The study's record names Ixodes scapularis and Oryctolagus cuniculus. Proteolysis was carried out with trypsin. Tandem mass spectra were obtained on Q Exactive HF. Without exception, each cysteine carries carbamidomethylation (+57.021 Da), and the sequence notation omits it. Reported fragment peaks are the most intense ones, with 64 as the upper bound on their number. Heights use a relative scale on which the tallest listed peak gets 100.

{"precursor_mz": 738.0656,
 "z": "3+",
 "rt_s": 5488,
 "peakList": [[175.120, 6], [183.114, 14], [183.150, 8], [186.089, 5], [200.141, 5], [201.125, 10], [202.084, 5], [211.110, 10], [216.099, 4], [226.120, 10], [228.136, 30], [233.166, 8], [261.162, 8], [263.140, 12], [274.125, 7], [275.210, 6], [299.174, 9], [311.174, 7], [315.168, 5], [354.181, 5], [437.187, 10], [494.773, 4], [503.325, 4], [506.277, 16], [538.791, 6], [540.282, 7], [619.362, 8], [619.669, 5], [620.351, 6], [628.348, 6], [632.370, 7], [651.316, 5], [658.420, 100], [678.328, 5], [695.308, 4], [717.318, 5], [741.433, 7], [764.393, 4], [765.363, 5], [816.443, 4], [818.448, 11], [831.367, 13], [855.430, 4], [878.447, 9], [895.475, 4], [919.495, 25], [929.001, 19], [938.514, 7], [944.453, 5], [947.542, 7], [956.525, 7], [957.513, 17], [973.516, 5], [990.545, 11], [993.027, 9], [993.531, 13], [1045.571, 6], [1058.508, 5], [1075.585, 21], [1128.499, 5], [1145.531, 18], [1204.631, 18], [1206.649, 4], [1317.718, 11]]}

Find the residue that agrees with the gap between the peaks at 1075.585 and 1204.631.
Peak-to-peak difference 129.046; matches glutamate (E), residue mass 129.043.

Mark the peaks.
228.136 b2 | 919.495 y7 | 1075.585 y9 | 929.001 y16^2 | 1204.631 y10 | 957.513 y17^2 | 993.531 y18^2+i | 990.545 b10-H2O | 1317.718 y11 | 818.448 y6 | 211.110 b2-NH3 | 226.120 AGP internal | 878.447 b9-NH3 | 993.027 y18^2 | 299.174 b3 | 540.282 PQSNL internal | 632.370 y5 | 275.210 y2 | 354.181 AGPQ internal | 651.316 b7-NH3 | 765.363 b8-NH3 | 315.168 SNL internal | 200.141 a2 | 895.475 b9 | 503.325 y4 | 816.443 y14^2

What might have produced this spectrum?
#1 LNAGPQSNLLEGVTWEEVKK	99%